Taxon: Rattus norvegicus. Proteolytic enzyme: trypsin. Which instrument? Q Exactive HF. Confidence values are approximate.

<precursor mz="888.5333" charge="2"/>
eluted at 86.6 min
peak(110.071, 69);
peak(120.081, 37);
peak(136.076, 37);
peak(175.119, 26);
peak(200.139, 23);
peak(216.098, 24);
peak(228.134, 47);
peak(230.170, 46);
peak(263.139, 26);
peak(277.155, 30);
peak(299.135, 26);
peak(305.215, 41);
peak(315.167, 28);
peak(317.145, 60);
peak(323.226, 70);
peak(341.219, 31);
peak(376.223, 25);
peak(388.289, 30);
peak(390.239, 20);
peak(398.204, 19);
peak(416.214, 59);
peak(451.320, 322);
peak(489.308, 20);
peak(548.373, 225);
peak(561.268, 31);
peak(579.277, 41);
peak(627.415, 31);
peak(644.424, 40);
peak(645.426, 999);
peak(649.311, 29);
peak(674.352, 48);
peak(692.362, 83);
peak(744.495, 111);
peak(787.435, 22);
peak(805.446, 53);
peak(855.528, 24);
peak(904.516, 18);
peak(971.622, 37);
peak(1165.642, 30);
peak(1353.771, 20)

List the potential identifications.
TSQVYLIVQVPPK(tmtpro) 0.99

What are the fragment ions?
immonium Y = 136.076; internal QV-CO = 200.139; internal SQ = 216.098; internal QV = 228.134; internal VY = 263.139; internal YL = 277.155; b3-H2O = 299.135; whole tag = 305.215; internal SQV = 315.167; b3 = 317.145; internal IVQ = 341.219; internal VYL = 376.223; internal YLI = 390.239; b4-H2O = 398.204; b4 = 416.214; y1 = 451.320; internal VYLI = 489.308; y2 = 548.373; b5-H2O = 561.268; b5 = 579.277; y3-H2O = 627.415; y3 = 645.426; b6-H2O = 674.352; b6 = 692.362; y4 = 744.495; b7-H2O = 787.435; b7 = 805.446; y5-NH3 = 855.528; b8 = 904.516; y6 = 971.622

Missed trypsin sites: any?
Missed sites: 0.

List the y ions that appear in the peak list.
y1, y2, y3, y4 and y6.

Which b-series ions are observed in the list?
b3, b4, b5, b6, b7 and b8.